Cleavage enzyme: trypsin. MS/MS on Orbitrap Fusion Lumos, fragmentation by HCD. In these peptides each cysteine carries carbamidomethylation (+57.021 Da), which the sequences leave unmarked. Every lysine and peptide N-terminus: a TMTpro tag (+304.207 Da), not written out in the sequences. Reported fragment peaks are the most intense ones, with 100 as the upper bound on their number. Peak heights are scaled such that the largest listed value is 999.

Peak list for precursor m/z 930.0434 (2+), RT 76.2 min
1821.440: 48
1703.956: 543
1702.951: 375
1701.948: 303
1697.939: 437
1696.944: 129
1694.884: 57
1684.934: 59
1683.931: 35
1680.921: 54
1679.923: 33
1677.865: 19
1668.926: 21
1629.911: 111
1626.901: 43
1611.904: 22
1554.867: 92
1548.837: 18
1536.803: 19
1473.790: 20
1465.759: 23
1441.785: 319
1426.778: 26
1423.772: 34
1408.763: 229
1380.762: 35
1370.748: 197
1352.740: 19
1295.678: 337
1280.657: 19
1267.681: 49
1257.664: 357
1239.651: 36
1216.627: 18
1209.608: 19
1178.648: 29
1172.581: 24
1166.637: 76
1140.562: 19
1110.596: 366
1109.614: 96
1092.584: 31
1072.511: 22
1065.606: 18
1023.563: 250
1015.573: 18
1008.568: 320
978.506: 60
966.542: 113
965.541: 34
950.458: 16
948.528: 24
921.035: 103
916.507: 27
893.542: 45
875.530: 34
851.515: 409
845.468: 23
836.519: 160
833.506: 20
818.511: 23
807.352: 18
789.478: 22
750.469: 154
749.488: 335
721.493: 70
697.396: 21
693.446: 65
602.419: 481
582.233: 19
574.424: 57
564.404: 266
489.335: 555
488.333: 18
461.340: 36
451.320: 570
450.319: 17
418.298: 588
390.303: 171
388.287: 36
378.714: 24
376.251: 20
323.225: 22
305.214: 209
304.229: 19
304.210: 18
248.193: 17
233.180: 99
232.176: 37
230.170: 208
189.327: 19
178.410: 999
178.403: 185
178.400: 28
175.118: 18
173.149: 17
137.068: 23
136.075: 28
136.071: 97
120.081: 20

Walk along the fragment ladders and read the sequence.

Charge 2+ and m/z 930.0434 put the neutral mass of the precursor at 1858.072 Da.

y series, read from the C-terminus, beginning at water plus a proton (19.018):
y1 451.320: +432.302 = K(+304.21)
y2 564.404: +113.084 = L/I
y3 693.446: +129.042 = E
y4 750.469: +57.023 = G
y5 851.515: +101.046 = T
y6 966.542: +115.027 = D
y7 1023.563: +57.021 = G
y8 1110.596: +87.033 = S
y9 1257.664: +147.068 = F
y10 1370.748: +113.084 = L/I
y11 1441.785: +71.037 = A
Beyond the last y ion, up to the whole peptide (MH+): 417.29 = L/I with the terminal +304.21

The b ladder begins at 1.007 (a proton) and is read from the N-terminus:
b1 418.298: +417.291 = L/I with the terminal +304.21
b2 489.335: +71.037 = A
b3 602.419: +113.084 = L/I
b4 749.488: +147.069 = F
b5 836.519: +87.031 = S
b6 893.542: +57.023 = G
b7 1008.568: +115.026 = D
b8 1109.614: +101.046 = T
b9 1166.637: +57.023 = G
b10 1295.678: +129.041 = E
b11 1408.763: +113.085 = L/I
Last b ion to MH+ minus water: 432.31 = K(+304.21)

Answer: the peptide is LALFSGDTGEIK, with calculated mass 1858.070 Da. The steps do not tell L from I, so the letters chosen there are not shown by the ladders.

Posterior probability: 99%
Annotated peaks:
120.081: immonium F
305.214: cleaved tag
390.303: a1
418.298: b1
451.320: y1
461.340: a2
489.335: b2
564.404: y2
574.424: a3
602.419: b3
693.446: y3
721.493: a4
749.488: b4
750.469: y4
818.511: b5-H2O
833.506: y5-H2O
836.519: b5
851.515: y5
875.530: b6-H2O
893.542: b6
921.035: precursor-H2O 2+
948.528: y6-H2O
966.542: y6
1008.568: b7
1023.563: y7
1092.584: y8-H2O
1109.614: b8
1110.596: y8
1166.637: b9
1239.651: y9-H2O
1257.664: y9
1267.681: a10
1295.678: b10
1352.740: y10-H2O
1370.748: y10
1380.762: a11
1408.763: b11
1423.772: y11-H2O
1441.785: y11